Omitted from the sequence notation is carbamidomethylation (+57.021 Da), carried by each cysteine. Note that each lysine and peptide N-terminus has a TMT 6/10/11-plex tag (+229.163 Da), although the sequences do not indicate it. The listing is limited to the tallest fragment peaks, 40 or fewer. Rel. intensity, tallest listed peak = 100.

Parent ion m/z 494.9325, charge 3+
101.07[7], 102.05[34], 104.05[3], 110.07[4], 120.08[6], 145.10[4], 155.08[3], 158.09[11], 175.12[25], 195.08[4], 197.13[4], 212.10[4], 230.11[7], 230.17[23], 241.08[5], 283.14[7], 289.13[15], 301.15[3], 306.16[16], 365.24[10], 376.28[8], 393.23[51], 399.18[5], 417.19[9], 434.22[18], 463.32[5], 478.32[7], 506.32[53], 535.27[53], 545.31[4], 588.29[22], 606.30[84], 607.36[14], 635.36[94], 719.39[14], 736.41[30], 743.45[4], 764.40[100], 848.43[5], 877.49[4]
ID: YLEEIATQMR
Certainty: very high, 99%
Modifications: only the fixed ones
Bonds covered: 9 of 9
Source protein: ATP-dependent 6-phosphofructokinase, platelet type (PFKP, Q01813)
Location: 487-496
Species: Homo sapiens
Measured neutral mass: 1481.776 Da
Order not fixed by the main ion series: none
Labelled peaks: 764.40 b4+ | 635.36 b3+ | 606.30 y5+ | 535.27 y4+ | 506.32 b2+ | 393.23 b1+ | 102.05 imm(E) | 736.41 a4+ | 175.12 y1+ | 230.17 cleaved tag | 588.29 y5-H2O+ | 434.22 y3+ | 306.16 y2+ | 289.13 y2-NH3+ | 607.36 a3+ | 719.39 y6+ | 158.09 y1-NH3+ | 365.24 a1+ | 417.19 y3-NH3+ | 283.14 internal ATQ-H2O | 101.07 imm(Q) | 478.32 a2+ | 230.11 internal TQ | 848.43 y7+ | 877.49 b5+ | 212.10 internal TQ-H2O | 104.05 imm(M) | 301.15 internal ATQ

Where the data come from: Sample: Homo sapiens. Conditions of this sample: material: esophageal biopsy; multiplexed: Barrett's esophagus, paired adjacent normal and non-Barrett's control biopsies. The peptides come from proteins digested with trypsin. The mass spectrometer used for acquisition was Q Exactive HF-X. The peak lists were processed by MaxQuant, which moves fragments of known charge to their 1+ m/z.